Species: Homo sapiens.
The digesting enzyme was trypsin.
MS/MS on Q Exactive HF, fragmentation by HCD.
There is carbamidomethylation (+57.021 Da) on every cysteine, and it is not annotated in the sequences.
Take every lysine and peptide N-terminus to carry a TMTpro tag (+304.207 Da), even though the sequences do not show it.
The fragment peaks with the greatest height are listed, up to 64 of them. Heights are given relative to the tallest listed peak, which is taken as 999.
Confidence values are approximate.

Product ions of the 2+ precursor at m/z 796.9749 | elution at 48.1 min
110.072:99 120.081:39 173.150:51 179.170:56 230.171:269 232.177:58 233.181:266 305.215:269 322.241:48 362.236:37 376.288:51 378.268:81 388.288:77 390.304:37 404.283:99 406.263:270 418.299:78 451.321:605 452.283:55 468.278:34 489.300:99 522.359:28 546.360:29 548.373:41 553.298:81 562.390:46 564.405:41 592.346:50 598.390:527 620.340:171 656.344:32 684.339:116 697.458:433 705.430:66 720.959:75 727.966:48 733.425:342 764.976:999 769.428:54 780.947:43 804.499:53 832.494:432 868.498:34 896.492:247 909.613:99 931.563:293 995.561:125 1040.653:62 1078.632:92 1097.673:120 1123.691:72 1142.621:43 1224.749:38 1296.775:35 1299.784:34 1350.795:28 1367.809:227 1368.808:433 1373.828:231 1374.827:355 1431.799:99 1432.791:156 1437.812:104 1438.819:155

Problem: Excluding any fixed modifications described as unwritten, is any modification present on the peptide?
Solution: Yes, it has oxidation on M2.

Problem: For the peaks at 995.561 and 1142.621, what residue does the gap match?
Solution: The two peaks differ by 147.060; this matches phenylalanine (F), residue mass 147.068.

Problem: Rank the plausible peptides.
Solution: {"TM(ox)MLVVFK": "99%"}

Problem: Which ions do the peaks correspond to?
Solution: {"120.081": "imm(F)", "305.215": "tag ion", "378.268": "a1", "406.263": "b1", "451.321": "y1", "489.300": "b2-CH4SO", "553.298": "b2", "598.390": "y2", "620.340": "b3-CH4SO", "656.344": "a3", "684.339": "b3", "697.458": "y3", "733.425": "b4-CH4SO", "764.976": "prec-CH4SO++", "832.494": "b5-CH4SO", "868.498": "a5", "896.492": "b5", "909.613": "y5", "931.563": "b6-CH4SO", "995.561": "b6", "1040.653": "y6", "1078.632": "b7-CH4SO", "1123.691": "y7-CH4SO", "1142.621": "b7"}

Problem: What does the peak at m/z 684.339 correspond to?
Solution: m/z 684.339 corresponds to b3, i.e. the first 3 residues (TMM), charge 1+.

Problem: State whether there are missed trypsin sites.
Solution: There are none.